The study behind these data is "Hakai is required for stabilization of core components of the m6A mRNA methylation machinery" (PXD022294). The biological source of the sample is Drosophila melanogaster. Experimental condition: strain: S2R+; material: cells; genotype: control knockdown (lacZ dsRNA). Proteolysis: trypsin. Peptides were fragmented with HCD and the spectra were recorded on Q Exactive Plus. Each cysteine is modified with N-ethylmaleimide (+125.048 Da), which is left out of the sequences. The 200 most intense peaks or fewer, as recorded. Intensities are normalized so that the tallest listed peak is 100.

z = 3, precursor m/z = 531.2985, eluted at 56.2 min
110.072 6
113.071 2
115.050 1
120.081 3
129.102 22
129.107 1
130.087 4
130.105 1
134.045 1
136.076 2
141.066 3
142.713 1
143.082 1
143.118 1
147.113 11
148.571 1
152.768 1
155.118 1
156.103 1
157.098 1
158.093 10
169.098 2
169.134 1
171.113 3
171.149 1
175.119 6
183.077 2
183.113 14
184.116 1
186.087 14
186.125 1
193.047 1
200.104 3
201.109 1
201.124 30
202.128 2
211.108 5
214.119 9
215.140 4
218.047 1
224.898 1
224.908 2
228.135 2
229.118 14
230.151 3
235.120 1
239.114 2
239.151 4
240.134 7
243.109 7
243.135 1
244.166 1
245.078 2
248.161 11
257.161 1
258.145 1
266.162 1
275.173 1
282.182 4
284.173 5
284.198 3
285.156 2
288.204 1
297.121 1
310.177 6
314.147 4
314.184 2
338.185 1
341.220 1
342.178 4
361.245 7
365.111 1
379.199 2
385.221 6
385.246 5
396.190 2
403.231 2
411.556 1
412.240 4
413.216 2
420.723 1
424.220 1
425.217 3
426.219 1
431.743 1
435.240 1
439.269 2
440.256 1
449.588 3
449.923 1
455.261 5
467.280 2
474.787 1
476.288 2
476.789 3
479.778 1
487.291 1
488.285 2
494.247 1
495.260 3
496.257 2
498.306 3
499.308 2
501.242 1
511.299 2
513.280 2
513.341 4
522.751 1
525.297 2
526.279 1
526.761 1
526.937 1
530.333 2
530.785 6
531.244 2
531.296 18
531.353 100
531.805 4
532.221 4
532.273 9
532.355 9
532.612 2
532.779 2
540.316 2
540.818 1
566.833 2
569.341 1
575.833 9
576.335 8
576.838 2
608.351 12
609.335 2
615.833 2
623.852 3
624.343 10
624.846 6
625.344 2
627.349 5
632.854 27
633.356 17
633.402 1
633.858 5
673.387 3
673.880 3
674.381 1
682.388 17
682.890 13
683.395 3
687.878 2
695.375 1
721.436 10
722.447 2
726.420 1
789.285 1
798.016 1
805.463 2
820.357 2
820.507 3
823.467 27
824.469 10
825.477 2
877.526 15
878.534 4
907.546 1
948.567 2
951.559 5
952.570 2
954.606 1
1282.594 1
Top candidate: EVVNAQKPVEITHK (prob. 99%)
Mass error: +0.4 ppm
Share of listed intensity explained: 49%
Source protein: UDP-N-acetylglucosamine--peptide N-acetylglucosaminyltransferase 110 kDa subunit (sxc, Q7KJA9)
Order not fixed by the main ion series: none
Assignments: H immonium (110.072) | y1-H2O (129.102) | y1-NH3 (130.087) | y1-H2O isotope (130.105) | y1 (147.113) | int. NA-CO (158.093) | int. NA (186.087) | int. VN-CO (186.125) | int. AQ (200.104) | a2 (201.124) | a2 isotope (202.128) | b2-H2O (211.108) | int. VN (214.119) | int. IT (215.140) | b2 (229.118) | int. TH (239.114) | int. EI (243.135) | int. QK (257.161) | y2-H2O (266.162) | y2 (284.173) | int. VNA (285.156) | b3-H2O (310.177) | int. NAQ (314.147) | y3 (385.221) | y7-H2O++ (403.231) | y7++ (412.240) | int. VNAQ (413.216) | b4-H2O (424.220) | y12+++ (455.261) | y8-H2O++ (467.280) | y8++ (476.288) | y13+++ (488.285) | b5-H2O (495.260) | y4 (498.306) | y4 isotope (499.308) | p-H2O+++ (525.297) | y9++ (540.316) | y9++ isotope (540.818) | y10-H2O++ (566.833) | y10++ (575.833) | y10++ isotope (576.335) | y10++ 2nd isotope (576.838) | y5-H2O (609.335) | y11-H2O++ (623.852) | y11-NH3++ (624.343) | y11-NH3++ isotope (624.846) | y11-NH3++ 2nd isotope (625.344) | y5 (627.349) | y11++ (632.854) | y11++ isotope (633.356) | y11++ 2nd isotope (633.858) | y12-H2O++ (673.387) | y12-NH3++ (673.880) | y12-NH3++ isotope (674.381) | y12++ (682.388) | y12++ isotope (682.890) | y12++ 2nd isotope (683.395) | y6 (726.420) | y7-H2O (805.463) | y7 (823.467) | y7 isotope (824.469) | y7 2nd isotope (825.477) | y8 (951.559) | y8 isotope (952.570)